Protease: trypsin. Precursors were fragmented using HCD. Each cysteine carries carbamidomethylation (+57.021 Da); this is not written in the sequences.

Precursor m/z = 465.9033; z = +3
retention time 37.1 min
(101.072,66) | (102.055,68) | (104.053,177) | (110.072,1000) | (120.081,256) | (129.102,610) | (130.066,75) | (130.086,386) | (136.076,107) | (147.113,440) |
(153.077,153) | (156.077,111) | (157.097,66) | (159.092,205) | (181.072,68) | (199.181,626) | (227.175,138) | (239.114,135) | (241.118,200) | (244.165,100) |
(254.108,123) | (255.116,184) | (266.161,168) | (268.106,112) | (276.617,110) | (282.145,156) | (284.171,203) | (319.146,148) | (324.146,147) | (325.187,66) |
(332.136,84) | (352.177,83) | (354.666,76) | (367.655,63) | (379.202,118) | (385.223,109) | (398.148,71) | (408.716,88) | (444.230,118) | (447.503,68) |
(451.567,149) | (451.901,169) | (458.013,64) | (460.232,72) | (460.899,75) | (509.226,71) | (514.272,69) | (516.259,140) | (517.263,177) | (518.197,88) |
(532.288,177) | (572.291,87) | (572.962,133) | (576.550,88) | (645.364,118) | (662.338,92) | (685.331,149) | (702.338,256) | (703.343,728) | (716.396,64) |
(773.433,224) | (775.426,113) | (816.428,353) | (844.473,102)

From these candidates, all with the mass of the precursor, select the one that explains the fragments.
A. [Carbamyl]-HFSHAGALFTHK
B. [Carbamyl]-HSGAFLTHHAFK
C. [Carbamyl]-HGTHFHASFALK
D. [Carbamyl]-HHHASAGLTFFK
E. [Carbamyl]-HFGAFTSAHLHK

It's A: [Carbamyl]-HFSHAGALFTHK.

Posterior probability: 99%
Fragment annotation: 110.072: imm(H), 120.081: imm(F), 129.102: y_1-H2O, 130.086: y_1-NH3, 147.113: y_1, 153.077: a_1, 181.072: b_1, 266.161: y_2-H2O, 276.617: b_4^2, 284.171: y_2, 385.223: y_3, 460.232: precursor-NH3^3, 514.272: y_4-H2O, 532.288: y_4, 645.364: y_5, 716.396: y_6, 773.433: y_7, 844.473: y_8